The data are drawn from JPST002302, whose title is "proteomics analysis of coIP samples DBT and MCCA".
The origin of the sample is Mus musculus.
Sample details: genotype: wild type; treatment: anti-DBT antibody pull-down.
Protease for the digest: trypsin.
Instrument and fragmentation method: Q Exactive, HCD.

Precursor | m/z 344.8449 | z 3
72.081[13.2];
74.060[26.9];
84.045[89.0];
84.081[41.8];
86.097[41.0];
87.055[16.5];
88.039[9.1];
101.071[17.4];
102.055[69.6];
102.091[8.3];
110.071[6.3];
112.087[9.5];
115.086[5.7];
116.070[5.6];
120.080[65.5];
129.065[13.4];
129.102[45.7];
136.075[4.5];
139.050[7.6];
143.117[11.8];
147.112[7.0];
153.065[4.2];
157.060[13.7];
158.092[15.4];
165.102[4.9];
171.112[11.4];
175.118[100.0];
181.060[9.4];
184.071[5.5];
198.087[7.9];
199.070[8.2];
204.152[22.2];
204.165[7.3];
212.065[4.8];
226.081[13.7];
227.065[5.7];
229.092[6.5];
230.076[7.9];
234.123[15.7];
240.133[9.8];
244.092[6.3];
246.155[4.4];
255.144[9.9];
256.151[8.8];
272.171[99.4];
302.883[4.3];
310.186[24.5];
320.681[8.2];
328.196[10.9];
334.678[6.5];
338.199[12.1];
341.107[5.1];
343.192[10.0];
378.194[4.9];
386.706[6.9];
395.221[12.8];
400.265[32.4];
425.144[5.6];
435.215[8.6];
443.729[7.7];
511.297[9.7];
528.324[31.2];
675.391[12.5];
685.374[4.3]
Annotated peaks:
175.12 y1+
272.17 y2+
400.27 y3+
528.32 y4+
675.39 y5+
338.20 y5++
395.22 y6++
244.09 b2+
158.09 y1-NH3+
255.14 y2-NH3+
511.30 y4-NH3+
256.15 y4-NH3++
386.71 y6-NH3++
443.73 y7-NH3++
226.08 b2-H2O+
227.07 b2-NH3+
341.11 b3-NH3+
102.06 a1+
229.09 int(NN)
84.05 immonium Q-NH3
84.08 immonium K-NH3
87.06 immonium N
101.07 immonium Q
112.09 immonium R-NH3
120.08 immonium F
Candidate: (ac)-SNNFQKPR
Confidence: 0.85
Mods: acetylation on the N-terminus
Formula: C44H69N15O14
Precursor error: -1.9 ppm
Bond coverage: 6 of 7
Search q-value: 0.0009
Measured neutral mass: 1031.513 Da
Residues the ladder does not order: S1-N2